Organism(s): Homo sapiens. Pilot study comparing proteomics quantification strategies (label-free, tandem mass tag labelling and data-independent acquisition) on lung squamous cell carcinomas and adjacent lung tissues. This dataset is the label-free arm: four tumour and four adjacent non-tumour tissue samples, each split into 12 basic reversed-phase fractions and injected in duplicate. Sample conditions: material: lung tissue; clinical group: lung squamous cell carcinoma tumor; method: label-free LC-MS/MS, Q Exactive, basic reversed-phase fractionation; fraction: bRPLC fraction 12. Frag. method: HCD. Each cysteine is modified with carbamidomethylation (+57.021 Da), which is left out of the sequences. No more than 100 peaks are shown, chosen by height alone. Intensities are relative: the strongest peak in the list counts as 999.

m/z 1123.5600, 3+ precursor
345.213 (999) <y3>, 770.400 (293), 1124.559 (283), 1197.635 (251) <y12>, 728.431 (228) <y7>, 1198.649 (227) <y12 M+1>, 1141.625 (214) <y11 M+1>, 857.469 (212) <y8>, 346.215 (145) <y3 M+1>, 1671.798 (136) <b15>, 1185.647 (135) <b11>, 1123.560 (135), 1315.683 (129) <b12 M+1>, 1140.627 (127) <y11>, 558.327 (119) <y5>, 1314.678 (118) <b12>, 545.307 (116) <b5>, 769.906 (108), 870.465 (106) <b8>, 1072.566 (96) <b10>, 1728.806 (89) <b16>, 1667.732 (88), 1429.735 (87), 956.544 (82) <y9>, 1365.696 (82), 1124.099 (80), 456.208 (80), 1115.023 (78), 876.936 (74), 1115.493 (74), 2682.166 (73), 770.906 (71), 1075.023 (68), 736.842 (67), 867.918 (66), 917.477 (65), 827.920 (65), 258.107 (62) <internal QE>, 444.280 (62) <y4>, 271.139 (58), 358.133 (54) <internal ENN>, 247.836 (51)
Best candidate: SLTSRPVETTLENNEGGQEQGPSVEGLNVPTK selected as M+1
Probability: 0.85
Could also be: none
PTMs: none; Formula: C140H231N41O55; Share of listed intensity explained: 64%; Backbone bonds with an ion: 15 of 31; Protein match: ADP-ribosylation factor GTPase-activating protein 3 (ARFGAP3, Q9NP61)